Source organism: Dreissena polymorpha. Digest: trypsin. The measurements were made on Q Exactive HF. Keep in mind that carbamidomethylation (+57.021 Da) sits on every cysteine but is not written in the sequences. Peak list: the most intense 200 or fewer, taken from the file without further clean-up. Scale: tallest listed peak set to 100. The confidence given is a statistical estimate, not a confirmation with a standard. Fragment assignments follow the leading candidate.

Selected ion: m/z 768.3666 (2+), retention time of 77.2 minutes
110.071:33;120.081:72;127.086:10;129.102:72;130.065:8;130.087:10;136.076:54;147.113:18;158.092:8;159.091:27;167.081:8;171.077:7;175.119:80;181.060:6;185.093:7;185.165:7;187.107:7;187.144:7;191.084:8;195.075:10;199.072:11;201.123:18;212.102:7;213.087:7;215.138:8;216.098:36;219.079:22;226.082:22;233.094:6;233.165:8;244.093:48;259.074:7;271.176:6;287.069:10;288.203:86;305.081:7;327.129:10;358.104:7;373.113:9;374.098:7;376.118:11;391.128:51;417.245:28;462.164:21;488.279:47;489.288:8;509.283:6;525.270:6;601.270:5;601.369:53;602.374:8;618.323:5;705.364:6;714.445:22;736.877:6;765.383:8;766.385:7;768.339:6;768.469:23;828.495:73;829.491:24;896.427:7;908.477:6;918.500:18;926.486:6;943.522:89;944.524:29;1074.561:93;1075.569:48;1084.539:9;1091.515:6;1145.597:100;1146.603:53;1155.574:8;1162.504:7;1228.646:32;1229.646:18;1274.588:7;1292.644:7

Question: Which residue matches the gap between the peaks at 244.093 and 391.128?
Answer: Subtraction gives 147.035, which matches the residue mass of methionine (M) with oxidation (147.035).

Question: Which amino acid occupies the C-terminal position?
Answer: R, arginine.

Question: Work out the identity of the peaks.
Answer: 1145.597: y10, 1074.561: y9, 943.522: y8, 288.203: y2, 175.119: y1, 828.495: y7, 1146.603: y10 13C, 601.369: y5, 391.128: b3, 1075.569: y9 13C, 244.093: b2, 488.279: y4, 216.098: a2, 944.524: y8 13C, 417.245: y3, 829.491: y7 13C, 226.082: b2-H2O, 714.445: y6, 219.079: int M[Oxidation]A, 462.164: b4, 327.129: b3-CH4SO, 373.113: b3-H2O, 191.084: int M[Oxidation]A-CO, 158.092: y1-NH3, 602.374: y5 13C, 1292.644: y11, 374.098: b3-NH3, 926.486: y8-NH3, 271.176: y2-NH3

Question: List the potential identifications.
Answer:
* NEM[Oxidation]AMDNLLAEIR	99%

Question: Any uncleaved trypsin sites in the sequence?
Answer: No.

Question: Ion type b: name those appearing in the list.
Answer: b2, b3 and b4.

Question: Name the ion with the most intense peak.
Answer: What appears at m/z 1145.597 is y10, namely the last 10 residues (AMDNLLAEIR), charge 1+.